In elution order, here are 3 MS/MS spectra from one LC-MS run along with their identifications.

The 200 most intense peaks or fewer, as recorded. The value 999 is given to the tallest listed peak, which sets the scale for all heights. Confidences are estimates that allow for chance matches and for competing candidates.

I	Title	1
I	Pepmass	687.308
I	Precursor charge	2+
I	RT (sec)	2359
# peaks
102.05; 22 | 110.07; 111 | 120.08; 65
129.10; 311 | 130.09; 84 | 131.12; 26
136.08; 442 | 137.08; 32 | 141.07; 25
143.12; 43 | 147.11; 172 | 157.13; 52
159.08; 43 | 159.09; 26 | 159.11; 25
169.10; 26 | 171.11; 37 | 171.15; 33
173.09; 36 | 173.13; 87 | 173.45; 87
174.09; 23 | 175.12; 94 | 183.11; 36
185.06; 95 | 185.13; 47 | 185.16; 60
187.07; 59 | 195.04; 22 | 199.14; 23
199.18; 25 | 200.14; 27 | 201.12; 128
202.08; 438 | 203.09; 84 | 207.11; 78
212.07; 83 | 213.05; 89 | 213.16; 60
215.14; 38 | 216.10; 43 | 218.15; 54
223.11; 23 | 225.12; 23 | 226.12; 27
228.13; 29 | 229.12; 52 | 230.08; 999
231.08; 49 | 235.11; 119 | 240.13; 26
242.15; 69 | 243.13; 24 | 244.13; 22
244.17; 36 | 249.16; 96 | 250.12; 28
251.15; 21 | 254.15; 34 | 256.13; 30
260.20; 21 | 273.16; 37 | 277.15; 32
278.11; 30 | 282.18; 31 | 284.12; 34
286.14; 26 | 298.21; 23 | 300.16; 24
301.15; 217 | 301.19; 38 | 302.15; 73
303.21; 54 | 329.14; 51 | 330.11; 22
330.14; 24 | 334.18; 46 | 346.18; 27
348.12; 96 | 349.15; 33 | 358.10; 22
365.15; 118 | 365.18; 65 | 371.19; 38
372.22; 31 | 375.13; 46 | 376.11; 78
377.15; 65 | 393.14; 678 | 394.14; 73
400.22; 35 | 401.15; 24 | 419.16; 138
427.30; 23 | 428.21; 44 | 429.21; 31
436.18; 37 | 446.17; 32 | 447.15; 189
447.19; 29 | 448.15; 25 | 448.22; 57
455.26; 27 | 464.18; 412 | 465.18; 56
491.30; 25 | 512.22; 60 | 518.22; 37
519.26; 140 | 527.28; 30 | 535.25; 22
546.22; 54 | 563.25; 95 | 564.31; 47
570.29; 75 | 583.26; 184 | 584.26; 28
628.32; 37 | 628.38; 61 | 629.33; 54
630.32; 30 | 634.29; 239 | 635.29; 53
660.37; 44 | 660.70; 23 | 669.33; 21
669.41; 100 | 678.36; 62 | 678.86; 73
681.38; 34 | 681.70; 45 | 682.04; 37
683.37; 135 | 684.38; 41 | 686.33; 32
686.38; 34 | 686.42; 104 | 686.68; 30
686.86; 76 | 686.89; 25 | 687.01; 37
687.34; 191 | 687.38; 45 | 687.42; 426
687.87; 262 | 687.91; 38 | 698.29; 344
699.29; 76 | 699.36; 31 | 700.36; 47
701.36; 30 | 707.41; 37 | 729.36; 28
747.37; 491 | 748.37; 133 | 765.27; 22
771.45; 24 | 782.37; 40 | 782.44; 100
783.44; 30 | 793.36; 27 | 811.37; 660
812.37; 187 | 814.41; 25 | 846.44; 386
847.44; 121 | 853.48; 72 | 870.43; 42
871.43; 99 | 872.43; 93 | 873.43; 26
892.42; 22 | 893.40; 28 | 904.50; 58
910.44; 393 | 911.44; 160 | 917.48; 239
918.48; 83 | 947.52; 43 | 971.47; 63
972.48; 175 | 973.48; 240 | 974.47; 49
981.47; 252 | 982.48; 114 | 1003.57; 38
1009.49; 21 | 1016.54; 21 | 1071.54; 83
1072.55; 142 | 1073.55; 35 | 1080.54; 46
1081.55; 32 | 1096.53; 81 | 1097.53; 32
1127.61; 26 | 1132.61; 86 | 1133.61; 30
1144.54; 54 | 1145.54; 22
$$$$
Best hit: DNYAVLDAM(+15.99)M(+15.99)AK
Confidence: confident, 99%
Neutral mass: 1372.601 Da
Labelled peaks: y1-H2O at 129.10 | y1-NH3 at 130.09 | Y immonium at 136.08 | Y immonium isotope at 137.08 | int AV-CO at 143.12 | y1 at 147.11 | int DA-CO at 159.08 | int AV at 171.11 | int VL-CO at 185.16 | int DA at 187.07 | y2-H2O at 200.14 | y2-NH3 at 201.12 | a2 at 202.08 | a2 isotope at 203.09 | int YA-CO at 207.11 | b2-H2O at 212.07 | b2-NH3 at 213.05 | int VL at 213.16 | y2 at 218.15 | int LD at 229.12 | b2 at 230.08 | b2 isotope at 231.08 | int YA at 235.11 | int NY-CO at 250.12 | int NY at 278.11 | int LDA at 300.16 | y3-CH4SO at 301.19 | int YAV at 334.18 | int NYA at 349.15 | a3 at 365.15 | y3 at 365.18 | b3-H2O at 375.13 | b3-NH3 at 376.11 | b3 at 393.14 | b3 isotope at 394.14 | a4 at 436.18 | b4-H2O at 446.17 | b4-NH3 at 447.15 | int LDAM(+15.99) at 447.19 | b4-NH3 isotope at 448.15 | y4-CH4SO at 448.22 | b4 at 464.18 | b4 isotope at 465.18 | y4 at 512.22 | y5-CH4SO at 519.26 | a5 at 535.25 | b5-NH3 at 546.22 | b5 at 563.25 | y5 at 583.26 | y5 isotope at 584.26 | y6-CH4SO at 634.29 | y6-CH4SO isotope at 635.29 | y6 at 698.29 | y6 isotope at 699.29 | y7-CH4SO at 747.37 | y7-CH4SO isotope at 748.37 | y7-H2O at 793.36 | y7 at 811.37 | y7 isotope at 812.37 | y8-CH4SO at 846.44 | y8-CH4SO isotope at 847.44 | y8-H2O at 892.42 | y8 at 910.44 | y8 isotope at 911.44 | y9-CH4SO at 917.48 | y9-CH4SO isotope at 918.48 | y9 at 981.47 | y9 isotope at 982.48 | y10-CH4SO at 1080.54 | y10-CH4SO isotope at 1081.55 | y10 at 1144.54 | y10 isotope at 1145.54

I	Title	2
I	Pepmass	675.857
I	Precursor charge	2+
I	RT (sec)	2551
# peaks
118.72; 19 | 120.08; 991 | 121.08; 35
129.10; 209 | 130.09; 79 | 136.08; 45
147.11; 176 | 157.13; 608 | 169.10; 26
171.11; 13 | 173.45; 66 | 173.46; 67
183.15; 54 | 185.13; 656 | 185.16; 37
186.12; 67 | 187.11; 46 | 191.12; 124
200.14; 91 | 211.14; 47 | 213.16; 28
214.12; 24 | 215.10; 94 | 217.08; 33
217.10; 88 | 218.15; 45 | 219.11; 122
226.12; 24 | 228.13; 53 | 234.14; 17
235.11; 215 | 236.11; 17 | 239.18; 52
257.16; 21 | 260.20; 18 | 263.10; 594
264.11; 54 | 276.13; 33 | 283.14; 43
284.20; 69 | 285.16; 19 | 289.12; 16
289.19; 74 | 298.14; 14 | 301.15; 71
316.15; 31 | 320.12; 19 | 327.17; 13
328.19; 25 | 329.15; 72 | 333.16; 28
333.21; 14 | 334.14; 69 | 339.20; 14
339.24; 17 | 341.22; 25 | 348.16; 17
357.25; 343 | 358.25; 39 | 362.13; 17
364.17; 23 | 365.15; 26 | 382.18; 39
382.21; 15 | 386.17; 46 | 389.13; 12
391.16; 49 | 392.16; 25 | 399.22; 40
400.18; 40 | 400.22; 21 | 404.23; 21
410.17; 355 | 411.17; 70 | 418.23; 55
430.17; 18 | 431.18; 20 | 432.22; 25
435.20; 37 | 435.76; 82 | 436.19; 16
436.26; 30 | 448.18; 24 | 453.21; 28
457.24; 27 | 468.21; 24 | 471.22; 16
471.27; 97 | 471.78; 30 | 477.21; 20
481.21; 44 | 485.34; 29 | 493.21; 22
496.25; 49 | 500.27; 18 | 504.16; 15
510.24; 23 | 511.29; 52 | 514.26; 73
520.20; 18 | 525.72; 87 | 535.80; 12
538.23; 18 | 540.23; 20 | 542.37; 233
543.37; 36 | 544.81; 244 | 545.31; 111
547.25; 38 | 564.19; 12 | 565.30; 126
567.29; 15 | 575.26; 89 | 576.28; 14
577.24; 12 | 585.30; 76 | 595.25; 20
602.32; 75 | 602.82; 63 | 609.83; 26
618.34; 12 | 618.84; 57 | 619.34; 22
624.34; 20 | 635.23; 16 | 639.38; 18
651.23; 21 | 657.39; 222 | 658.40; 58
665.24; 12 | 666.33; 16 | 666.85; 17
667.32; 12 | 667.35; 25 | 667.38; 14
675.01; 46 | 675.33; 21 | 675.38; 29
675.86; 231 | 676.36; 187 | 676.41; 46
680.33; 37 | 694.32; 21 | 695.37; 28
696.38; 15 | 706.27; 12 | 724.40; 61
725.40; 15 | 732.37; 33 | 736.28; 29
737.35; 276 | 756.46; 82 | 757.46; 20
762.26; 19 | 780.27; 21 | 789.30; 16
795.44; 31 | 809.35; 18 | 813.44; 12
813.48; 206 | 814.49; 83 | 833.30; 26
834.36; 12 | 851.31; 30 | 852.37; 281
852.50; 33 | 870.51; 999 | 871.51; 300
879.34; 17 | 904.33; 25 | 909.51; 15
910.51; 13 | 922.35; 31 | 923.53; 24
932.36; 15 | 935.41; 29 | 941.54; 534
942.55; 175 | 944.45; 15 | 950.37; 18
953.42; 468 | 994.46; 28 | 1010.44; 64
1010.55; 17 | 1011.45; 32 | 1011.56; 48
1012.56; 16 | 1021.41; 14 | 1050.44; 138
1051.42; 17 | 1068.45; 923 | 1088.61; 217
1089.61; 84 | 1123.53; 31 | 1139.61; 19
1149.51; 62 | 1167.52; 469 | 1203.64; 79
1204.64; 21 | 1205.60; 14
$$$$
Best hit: FDFAGGVDGKPIK
Confidence: confident, 99%
Neutral mass: 1349.699 Da
Labelled peaks: F immonium at 120.08 | F immonium isotope at 121.08 | y1-H2O at 129.10 | y1-NH3 at 130.09 | y1 at 147.11 | int PI-CO at 183.15 | int GK at 186.12 | int VD-CO at 187.11 | int FA-CO at 191.12 | int PI at 211.14 | int GGV at 214.12 | int VD at 215.10 | int FA at 219.11 | a2 at 235.11 | a2 isotope at 236.11 | y2 at 260.20 | b2 at 263.10 | b2 isotope at 264.11 | int FAG at 276.13 | int AGGV at 285.16 | int DGK at 301.15 | int GGVD at 329.15 | int FAGG at 333.16 | int DFA at 334.14 | y3-H2O at 339.24 | y3 at 357.25 | y3 isotope at 358.25 | a3 at 382.18 | int DFAG at 391.16 | int DFAG isotope at 392.16 | int VDGK at 400.22 | b3 at 410.17 | b3 isotope at 411.17 | y9++ at 435.76 | y9++ isotope at 436.26 | a4 at 453.21 | y10++ at 471.27 | y10++ isotope at 471.78 | b4 at 481.21 | y4 at 485.34 | a5 at 510.24 | y11-H2O++ at 535.80 | b5 at 538.23 | y5 at 542.37 | y5 isotope at 543.37 | y11++ at 544.81 | y11++ isotope at 545.31 | b6-H2O at 577.24 | b6 at 595.25 | y12++ at 602.32 | y12++ isotope at 602.82 | y6-H2O at 639.38 | y6 at 657.39 | y6 isotope at 658.40 | a7 at 666.33 | prec-H2O++ at 666.85 | prec-H2O++ isotope at 667.35 | prec++ at 675.86 | prec++ isotope at 676.36 | b7 at 694.32 | y7 at 756.46 | y7 isotope at 757.46 | b8 at 809.35 | y8 at 813.48 | y8 isotope at 814.49 | y9-H2O at 852.50 | y9 at 870.51 | y9 isotope at 871.51 | y10-H2O at 923.53 | y10 at 941.54 | y10 isotope at 942.55 | b10 at 994.46 | y11 at 1088.61 | y11 isotope at 1089.61 | y12 at 1203.64 | y12 isotope at 1204.64

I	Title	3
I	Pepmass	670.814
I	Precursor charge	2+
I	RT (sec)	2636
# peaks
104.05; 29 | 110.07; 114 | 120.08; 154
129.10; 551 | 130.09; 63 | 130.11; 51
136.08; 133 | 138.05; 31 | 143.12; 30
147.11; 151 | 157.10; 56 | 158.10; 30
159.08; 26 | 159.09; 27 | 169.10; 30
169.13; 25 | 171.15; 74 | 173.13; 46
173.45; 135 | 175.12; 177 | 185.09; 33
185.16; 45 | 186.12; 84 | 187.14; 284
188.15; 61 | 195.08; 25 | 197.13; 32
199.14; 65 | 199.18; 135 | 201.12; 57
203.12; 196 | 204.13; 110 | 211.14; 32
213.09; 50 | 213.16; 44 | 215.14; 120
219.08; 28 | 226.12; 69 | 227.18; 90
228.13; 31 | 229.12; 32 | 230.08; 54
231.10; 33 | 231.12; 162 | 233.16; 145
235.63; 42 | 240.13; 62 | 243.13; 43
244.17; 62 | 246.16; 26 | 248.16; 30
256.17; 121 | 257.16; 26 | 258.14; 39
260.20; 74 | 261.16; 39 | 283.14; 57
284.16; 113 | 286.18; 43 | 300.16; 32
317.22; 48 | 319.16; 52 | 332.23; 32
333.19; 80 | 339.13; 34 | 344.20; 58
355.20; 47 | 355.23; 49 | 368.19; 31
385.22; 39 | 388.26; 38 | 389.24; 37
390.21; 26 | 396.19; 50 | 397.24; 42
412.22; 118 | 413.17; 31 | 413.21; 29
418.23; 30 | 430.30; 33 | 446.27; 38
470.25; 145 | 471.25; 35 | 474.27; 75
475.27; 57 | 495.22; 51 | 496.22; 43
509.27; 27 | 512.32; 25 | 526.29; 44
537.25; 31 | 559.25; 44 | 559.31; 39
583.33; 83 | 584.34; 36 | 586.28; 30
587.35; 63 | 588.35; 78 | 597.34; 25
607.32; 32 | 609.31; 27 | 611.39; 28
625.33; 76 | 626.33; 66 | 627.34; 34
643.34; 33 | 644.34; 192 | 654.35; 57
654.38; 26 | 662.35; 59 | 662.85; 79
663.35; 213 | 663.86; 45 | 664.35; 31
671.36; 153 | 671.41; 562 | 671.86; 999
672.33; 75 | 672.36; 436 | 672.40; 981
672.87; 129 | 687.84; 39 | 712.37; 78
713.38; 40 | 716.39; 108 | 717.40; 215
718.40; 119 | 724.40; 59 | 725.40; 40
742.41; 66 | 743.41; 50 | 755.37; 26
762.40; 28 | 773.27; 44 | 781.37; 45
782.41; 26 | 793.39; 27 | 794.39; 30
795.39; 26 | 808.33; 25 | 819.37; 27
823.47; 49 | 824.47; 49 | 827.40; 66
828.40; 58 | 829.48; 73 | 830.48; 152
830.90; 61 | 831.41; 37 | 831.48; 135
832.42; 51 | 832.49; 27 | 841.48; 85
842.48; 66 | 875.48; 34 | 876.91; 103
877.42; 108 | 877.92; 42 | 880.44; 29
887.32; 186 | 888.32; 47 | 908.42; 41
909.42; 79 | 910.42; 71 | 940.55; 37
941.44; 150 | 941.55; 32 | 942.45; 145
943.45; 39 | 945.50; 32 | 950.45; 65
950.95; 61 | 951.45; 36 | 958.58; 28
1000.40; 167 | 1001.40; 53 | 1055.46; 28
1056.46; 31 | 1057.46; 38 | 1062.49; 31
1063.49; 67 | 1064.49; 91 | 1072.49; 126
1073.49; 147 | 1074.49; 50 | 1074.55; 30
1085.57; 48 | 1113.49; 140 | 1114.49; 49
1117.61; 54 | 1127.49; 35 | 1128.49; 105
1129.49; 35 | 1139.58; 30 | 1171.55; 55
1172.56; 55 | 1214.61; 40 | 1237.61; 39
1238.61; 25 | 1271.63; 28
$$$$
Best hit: TIAM(+15.99)DMSEGLTR
Confidence: probable, 85%
Neutral mass: 1339.613 Da
Labelled peaks: M immonium at 104.05 | y1 at 175.12 | a2 at 187.14 | a2 isotope at 188.15 | b2-H2O at 197.13 | b2 at 215.14 | b3 at 286.18 | y4 at 446.27 | y6-H2O at 644.34 | y6 at 662.35 | y7 at 793.39 | y8 at 908.42 | y9 at 1055.46 | y9 isotope at 1056.46 | y9 2nd isotope at 1057.46 | y10-CH4SO at 1062.49

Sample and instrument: Species listed for the study: Sulfurospirillum multivorans and Sulfurospirillum cavolei NBRC 109482. Cells lysed by bead mill; crude extract run briefly into SDS gel, band excised, reduced, alkylated, trypsin digested, ZipTip desalted; nano-LC C18 90 min gradient, Orbitrap Fusion DDA with HCD. Sample conditions: material: cells; extract: crude extract, short SDS gel cleanup. Proteolytic enzyme: trypsin. Measured on Orbitrap Fusion (HCD).